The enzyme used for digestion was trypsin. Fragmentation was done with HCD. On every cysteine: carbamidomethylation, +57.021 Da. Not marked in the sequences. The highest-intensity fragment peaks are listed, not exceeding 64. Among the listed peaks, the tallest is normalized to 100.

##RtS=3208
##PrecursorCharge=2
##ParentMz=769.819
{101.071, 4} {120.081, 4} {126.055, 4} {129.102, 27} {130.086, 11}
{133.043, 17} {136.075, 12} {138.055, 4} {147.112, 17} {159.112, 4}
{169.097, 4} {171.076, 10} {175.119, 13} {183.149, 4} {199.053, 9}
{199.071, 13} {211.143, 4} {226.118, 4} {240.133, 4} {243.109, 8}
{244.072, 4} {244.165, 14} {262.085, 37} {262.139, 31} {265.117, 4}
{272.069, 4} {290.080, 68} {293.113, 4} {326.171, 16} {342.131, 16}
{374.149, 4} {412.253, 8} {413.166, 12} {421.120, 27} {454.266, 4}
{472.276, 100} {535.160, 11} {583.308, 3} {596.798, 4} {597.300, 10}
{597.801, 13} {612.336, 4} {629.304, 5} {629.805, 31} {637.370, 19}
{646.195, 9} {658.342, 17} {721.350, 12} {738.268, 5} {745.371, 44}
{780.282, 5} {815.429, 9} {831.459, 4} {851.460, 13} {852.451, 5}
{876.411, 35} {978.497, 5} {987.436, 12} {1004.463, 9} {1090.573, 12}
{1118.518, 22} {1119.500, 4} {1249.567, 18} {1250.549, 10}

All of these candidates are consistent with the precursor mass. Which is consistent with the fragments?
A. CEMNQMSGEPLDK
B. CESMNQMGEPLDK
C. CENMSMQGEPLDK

Option: A; peptide: CEMNQMSGEPLDK. b and y ions matched in the spectrum: 11 for A, 6 for B and 8 for C.

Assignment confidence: confident
Ions assigned: y1 = 147.112, y2 = 262.139, y4 = 472.276, y6 = 658.342, y7 = 745.371, y8 = 876.411, y9 = 1004.463, y10 = 1118.518, b2 = 290.080, b3 = 421.120, b4 = 535.160, y1-H2O = 129.102, y1-NH3 = 130.086, y4-H2O = 454.266, y5-H2O = 583.308, y9-NH3 = 987.436, b2-H2O = 272.069, b5-NH3 = 646.195, a1 = 133.043, a2 = 262.085, int(PL-CO) = 183.149, int(PL) = 211.143, int(NQ) = 243.109, int(PLD) = 326.171, int(MNQ) = 374.149, Imm-Q = 101.071